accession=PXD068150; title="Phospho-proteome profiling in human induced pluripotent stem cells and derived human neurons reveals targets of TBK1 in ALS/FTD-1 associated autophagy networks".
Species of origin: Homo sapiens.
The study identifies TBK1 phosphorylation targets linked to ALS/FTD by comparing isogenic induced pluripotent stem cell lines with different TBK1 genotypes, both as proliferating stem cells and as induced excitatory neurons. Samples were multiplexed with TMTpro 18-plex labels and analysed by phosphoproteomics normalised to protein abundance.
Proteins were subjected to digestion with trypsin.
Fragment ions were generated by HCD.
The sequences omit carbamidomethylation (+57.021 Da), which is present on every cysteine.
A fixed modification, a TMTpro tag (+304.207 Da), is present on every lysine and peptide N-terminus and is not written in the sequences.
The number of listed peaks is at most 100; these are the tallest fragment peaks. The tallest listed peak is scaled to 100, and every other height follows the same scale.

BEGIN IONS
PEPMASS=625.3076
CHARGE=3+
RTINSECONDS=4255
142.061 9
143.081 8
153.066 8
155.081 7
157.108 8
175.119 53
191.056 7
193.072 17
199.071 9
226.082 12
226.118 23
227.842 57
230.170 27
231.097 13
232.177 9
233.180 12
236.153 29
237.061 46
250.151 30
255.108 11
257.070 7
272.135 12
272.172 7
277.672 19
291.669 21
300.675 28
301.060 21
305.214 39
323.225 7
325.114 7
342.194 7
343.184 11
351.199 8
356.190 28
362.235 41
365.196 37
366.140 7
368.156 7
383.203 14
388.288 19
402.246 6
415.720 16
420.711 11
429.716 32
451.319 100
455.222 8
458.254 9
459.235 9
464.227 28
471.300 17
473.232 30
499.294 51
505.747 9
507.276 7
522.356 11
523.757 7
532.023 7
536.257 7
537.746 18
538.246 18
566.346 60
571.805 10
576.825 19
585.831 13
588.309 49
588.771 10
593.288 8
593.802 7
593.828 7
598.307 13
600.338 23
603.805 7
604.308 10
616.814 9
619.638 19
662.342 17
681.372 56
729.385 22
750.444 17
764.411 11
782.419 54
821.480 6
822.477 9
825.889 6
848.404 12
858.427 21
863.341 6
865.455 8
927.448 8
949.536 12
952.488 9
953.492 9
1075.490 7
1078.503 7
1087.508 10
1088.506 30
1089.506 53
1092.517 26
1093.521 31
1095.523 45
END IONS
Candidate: GHTEESM[Oxidation]TDDK
Est. probability: 99%
Mods: oxidation on M7; Chemical formula: C64[13C]14H126N16[15N]4O30S; Calculated mass: 1872.9021 Da; Backbone bonds with an ion: 10 of 10; Source protein: Proliferation marker protein Ki-67 (MKI67, P46013); Taxon: Homo sapiens; Order taken from the database: none
Marked peaks: 231.097 is internal-TE | 250.151 is b2++ | 291.669 is b3-H2O++ | 300.675 is b3++ | 305.214 is cleaved tag | 356.190 is b4-H2O++ | 362.235 is b1 | 365.196 is b4++ | 368.156 is internal-HTE | 383.203 is y4-NH3++ | 420.711 is b5-H2O++ | 429.716 is b5++ | 451.319 is y1 | 464.227 is b6-H2O++ | 471.300 is a2 | 473.232 is b6++ | 499.294 is b2 | 537.746 is b7-H2O++ | 538.246 is b7-H2O++ isotope | 566.346 is y2 | 600.338 is b3 | 681.372 is y3 | 729.385 is b4 | 764.411 is y4-H2O | 782.419 is y4 | 858.427 is b5 | 865.455 is y5-CH4SO | 927.448 is b6-H2O | 952.488 is y6-CH4SO | 953.492 is y6-CH4SO isotope